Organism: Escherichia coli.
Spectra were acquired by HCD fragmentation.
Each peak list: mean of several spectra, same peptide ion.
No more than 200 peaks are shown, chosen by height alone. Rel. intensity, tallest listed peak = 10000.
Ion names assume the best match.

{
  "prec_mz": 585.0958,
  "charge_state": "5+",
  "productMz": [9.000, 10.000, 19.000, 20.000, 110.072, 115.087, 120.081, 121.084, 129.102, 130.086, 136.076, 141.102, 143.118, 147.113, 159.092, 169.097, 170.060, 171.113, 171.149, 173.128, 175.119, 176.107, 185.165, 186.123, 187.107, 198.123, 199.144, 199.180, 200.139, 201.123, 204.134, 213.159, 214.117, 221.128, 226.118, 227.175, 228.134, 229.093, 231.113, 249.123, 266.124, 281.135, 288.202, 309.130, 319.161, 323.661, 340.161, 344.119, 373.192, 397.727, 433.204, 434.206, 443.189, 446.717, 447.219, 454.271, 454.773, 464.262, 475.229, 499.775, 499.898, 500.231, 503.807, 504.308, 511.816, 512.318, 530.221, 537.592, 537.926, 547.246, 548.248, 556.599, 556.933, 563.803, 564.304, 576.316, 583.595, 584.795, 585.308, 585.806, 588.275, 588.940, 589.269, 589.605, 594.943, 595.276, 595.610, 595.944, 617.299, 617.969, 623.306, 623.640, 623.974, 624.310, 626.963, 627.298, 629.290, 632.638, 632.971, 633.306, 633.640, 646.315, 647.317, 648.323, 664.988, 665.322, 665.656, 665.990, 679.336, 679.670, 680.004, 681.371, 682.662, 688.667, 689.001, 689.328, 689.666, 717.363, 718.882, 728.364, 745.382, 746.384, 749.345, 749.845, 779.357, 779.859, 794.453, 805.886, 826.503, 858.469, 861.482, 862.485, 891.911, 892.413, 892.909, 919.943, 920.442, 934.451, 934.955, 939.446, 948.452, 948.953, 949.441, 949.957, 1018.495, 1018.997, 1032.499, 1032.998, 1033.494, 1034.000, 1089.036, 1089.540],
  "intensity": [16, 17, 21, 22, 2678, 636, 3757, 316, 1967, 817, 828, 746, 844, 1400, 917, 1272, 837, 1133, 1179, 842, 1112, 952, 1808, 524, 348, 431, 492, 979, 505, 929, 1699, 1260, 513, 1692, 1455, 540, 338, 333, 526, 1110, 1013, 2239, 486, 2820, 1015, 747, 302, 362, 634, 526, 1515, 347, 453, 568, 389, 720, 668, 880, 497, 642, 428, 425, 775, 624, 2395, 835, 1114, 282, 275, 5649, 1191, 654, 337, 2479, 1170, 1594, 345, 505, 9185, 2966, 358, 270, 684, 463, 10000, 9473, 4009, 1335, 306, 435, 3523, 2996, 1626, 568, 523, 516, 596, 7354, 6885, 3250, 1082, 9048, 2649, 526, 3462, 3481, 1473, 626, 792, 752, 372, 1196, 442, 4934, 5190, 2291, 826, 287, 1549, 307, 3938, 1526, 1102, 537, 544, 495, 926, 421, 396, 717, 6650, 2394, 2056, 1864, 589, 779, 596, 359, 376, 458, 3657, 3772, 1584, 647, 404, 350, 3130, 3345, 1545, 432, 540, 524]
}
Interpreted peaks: 147.11: y1, 204.13: y2, 319.16: y3, 433.20: y4, 547.25: y5, 646.32: y6, 323.66: y6^2, 745.38: y7, 373.19: y7^2, 858.47: y8, 226.12: b2, 340.16: b3, 446.72: b8^2, 949.44: b9, 475.23: b9^2, 588.28: b11^2, 749.35: b15^2, 499.90: b15^3, 805.89: b16^2, 537.59: b16^3, 556.60: b17^3, 891.91: b18^2, 594.94: b18^3, 948.45: b19^2, 632.64: b19^3, 664.99: b20^3, 1032.50: b21^2, 688.67: b21^3, 1089.04: b22^2, 129.10: y1-18, 130.09: y1-17, 186.12: y2-18, 187.11: y2-17, 530.22: y5-17, 629.29: y6-17, 728.36: y7-17, 939.45: b19-18^2, 198.12: a2, 141.10: PA-28 internal, 143.12: LG-28 internal, 169.10: PA internal, 171.11: LG internal, 171.15: VV-28 internal, 185.17: LV-28 internal, 199.14: VV internal, 213.16: LV internal, 214.12: VN internal, 229.09: NN internal, 266.12: AGH internal, 344.12: NND internal, 443.19: VNND internal, 110.07: imm(H), 434.21: y4 M+1, 447.22: b8^2 M+1, 500.23: b15^3 M+1, 537.93: b16^3 M+1, 548.25: y5 M+1, 556.93: b17^3 M+1, 595.28: b18^3 M+1, 595.61: b18^3 M+2, 595.94: b18^3 M+3, 632.97: b19^3 M+1, 633.31: b19^3 M+2, 633.64: b19^3 M+3, 647.32: y6 M+1, 648.32: y6 M+2, 665.32: b20^3 M+1, 665.66: b20^3 M+2, 665.99: b20^3 M+3, 689.00: b21^3 M+1, 689.33: b21^3 M+2, 689.67: b21^3 M+3, 746.38: y7 M+1, 749.85: b15^2 M+1, 892.41: b18^2 M+1, 892.91: b18^2 M+2, 948.95: b19^2 M+1, 1033.00: b21^2 M+1, 1033.49: b21^2 M+2, 1034.00: b21^2 M+3, 1089.54: b22^2 M+1
Assignment: PQNTGKHEGPEGAGHLGDLPALVVNNDGK [confident]
PTMs: none
Protein match: Superoxide dismutase [Cu-Zn] (sodC, P0AGD1)
Protein's organism: Escherichia coli
Stretches of unproven order: P1-Q2, T4-E8, P10-E11, G12-H15